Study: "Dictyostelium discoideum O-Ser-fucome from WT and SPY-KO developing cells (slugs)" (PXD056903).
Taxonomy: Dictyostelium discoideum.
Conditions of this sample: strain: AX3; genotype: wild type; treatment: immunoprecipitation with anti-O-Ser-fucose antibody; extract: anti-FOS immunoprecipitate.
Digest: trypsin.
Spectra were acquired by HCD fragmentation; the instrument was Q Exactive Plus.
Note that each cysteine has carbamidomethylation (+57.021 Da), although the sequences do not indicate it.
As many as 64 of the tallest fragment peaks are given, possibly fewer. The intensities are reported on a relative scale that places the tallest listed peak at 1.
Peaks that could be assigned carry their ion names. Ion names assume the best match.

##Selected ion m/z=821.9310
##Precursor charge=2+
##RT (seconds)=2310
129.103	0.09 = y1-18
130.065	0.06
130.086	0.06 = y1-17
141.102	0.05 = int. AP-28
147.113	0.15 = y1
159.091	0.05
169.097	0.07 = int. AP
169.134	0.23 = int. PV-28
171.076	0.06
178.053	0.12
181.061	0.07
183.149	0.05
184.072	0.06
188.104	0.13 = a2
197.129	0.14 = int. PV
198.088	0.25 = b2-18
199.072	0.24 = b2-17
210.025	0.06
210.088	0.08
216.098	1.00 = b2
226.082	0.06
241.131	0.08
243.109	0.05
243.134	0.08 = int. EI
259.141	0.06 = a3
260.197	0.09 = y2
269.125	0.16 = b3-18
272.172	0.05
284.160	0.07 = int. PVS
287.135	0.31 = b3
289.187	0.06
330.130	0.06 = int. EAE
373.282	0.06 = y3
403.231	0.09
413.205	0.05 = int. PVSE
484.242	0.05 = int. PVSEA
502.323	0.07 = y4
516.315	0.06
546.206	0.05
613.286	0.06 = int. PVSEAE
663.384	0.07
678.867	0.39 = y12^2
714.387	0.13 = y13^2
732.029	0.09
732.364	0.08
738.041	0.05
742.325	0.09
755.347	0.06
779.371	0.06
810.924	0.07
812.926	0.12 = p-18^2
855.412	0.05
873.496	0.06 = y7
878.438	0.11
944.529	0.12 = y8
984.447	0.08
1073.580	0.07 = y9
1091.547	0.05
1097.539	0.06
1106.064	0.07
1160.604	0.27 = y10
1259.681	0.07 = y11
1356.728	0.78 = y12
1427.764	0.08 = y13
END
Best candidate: NTAPVSEAEEIEILK - 0.99
Elemental formula: C71H119N17O27
Precursor error: +0.8 ppm
Share of listed intensity explained: 73%
Cleavages seen: 11 of 14
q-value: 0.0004
Order not fixed by the main ion series: N1-T2, E9-I11